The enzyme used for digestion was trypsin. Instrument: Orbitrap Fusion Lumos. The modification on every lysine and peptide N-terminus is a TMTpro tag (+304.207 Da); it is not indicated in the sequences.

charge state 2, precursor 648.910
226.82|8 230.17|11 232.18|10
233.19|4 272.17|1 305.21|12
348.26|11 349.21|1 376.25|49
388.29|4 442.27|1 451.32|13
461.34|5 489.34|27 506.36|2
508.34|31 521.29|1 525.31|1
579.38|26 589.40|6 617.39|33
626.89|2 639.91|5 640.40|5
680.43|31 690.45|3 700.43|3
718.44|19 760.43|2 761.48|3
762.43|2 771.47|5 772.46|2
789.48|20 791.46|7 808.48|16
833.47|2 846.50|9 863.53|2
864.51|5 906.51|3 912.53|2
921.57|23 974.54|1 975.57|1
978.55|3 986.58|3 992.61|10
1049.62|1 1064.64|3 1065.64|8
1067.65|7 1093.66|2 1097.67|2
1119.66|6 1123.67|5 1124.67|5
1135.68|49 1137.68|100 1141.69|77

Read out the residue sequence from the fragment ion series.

The precursor, m/z 648.910 with charge state 2+, has neutral mass 1295.805 Da.

From a start of water plus a proton (19.018), the y ions read from the C-terminal end:
y1 451.32: +432.30 = K(+304.21)
y2 508.34: +57.02 = G
y3 579.38: +71.04 = A
y4 680.43: +101.05 = T
y5 808.48: +128.05 = Q
y6 921.57: +113.09 = L/I
What remains between the final y ion and the whole peptide (MH+)? 375.24 = A with the terminal +304.21

Here is the b series, read from the N-terminus and starting from a proton (1.007):
b1 376.25: +375.24 = A with the terminal +304.21
b2 489.34: +113.09 = L/I
b3 617.39: +128.05 = Q
b4 718.44: +101.05 = T
b5 789.48: +71.04 = A
b6 846.50: +57.02 = G
Mass difference, last b ion to MH+ minus H2O: 432.30 = K(+304.21)

The spectrum matches ALQTAGK, whose calculated mass is 1295.806 Da. The steps do not tell L from I, so the letters chosen there are not shown by the ladders.

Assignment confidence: confident, 99%
Explained peaks:
376.25: b1
617.39: b3
508.34: y2
680.43: y4
489.34: b2
579.38: y3
921.57: y6
789.48: b5
718.44: b4
808.48: y5
451.32: y1
305.21: cleaved tag
348.26: a1
846.50: b6
791.46: y5-NH3
589.40: a3
461.34: a2
639.91: prec-H2O++
640.40: prec-NH3++
771.47: b5-H2O
700.43: b4-H2O
761.48: a5